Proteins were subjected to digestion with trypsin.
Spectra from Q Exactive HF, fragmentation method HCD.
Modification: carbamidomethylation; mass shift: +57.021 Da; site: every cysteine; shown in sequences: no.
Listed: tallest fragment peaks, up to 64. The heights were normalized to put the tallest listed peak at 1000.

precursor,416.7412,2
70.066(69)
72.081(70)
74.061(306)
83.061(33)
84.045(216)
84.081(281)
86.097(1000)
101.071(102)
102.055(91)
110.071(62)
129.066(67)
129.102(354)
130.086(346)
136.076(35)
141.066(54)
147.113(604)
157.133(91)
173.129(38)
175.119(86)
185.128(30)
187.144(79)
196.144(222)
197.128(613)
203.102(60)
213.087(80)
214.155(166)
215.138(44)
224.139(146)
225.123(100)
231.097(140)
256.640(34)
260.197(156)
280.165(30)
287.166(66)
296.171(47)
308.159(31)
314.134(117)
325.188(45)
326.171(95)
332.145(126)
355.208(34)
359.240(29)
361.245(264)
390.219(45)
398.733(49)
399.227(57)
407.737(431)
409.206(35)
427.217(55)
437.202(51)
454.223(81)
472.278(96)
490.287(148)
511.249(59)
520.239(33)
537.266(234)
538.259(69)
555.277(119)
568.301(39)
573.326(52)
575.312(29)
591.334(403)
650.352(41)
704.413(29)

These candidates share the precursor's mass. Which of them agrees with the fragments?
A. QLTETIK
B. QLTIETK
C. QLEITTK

A - QLTETIK.

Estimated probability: 0.99
Assignments: 74.061 (immonium T); 84.045 (immonium E-H2O); 84.081 (immonium K-NH3); 86.097 (immonium L/I); 101.071 (a1+); 102.055 (immonium E); 129.102 (y1-H2O+); 130.086 (y1-NH3+); 147.113 (y1+); 187.144 (int. LT-CO); 197.128 (int. LT-H2O); 203.102 (int. TE-CO); 213.087 (int. TE-H2O); 214.155 (a2+); 215.138 (int. LT); 224.139 (b2-H2O+); 225.123 (b2-NH3+); 231.097 (int. TE); 260.197 (y2+); 287.166 (y5-H2O++); 296.171 (y5++); 314.134 (int. TET-H2O); 325.188 (b3-H2O+); 326.171 (b3-NH3+); 332.145 (int. TET); 361.245 (y3+); 407.737 (parent-H2O++); 472.278 (y4-H2O+); 490.287 (y4+); 555.277 (b5-H2O+); 573.326 (y5-H2O+); 591.334 (y5+); 704.413 (y6+)